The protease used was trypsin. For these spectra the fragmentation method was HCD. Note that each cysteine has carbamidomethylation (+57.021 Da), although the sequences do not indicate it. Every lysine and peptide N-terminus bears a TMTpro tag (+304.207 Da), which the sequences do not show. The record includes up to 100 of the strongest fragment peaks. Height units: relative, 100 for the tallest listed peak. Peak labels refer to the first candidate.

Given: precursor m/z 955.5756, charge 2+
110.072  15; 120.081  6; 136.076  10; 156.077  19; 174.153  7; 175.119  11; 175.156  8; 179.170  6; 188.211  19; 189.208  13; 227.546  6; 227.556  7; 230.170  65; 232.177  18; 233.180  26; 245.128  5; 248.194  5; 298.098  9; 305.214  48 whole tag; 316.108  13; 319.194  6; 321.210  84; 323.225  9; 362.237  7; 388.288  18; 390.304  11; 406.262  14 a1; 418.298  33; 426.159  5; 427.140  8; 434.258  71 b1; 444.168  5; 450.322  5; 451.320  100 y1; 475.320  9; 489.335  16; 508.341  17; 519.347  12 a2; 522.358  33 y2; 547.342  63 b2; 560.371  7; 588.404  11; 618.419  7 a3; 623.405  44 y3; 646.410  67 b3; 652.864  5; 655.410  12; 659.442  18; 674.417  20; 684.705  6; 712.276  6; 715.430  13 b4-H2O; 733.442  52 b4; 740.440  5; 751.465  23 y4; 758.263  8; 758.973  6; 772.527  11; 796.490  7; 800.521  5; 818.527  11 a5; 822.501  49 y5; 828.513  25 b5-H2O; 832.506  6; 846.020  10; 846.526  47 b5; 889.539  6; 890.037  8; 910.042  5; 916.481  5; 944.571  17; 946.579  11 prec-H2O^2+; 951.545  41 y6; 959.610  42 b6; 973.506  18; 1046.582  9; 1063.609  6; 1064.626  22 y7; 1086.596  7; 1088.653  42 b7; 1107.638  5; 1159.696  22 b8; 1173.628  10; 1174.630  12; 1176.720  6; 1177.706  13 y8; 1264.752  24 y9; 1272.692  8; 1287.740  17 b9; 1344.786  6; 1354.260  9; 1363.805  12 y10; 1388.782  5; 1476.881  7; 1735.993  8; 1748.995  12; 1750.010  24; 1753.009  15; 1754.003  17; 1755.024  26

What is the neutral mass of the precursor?
1909.137 Da; that is (m/z − 1.00728) times 2.

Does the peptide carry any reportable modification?
No, nothing to report.

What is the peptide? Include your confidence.
EIVSLIEAQTAK (high)

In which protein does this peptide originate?
Pre-mRNA cleavage complex 2 protein Pcf11 (PCF11, O94913, Homo sapiens), residues 53 to 64.

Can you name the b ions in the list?
b1, b2, b3, b4, b5, b6, b7, b8 and b9.

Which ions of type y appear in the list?
y1, y2, y3, y4, y5, y6, y7, y8, y9 and y10.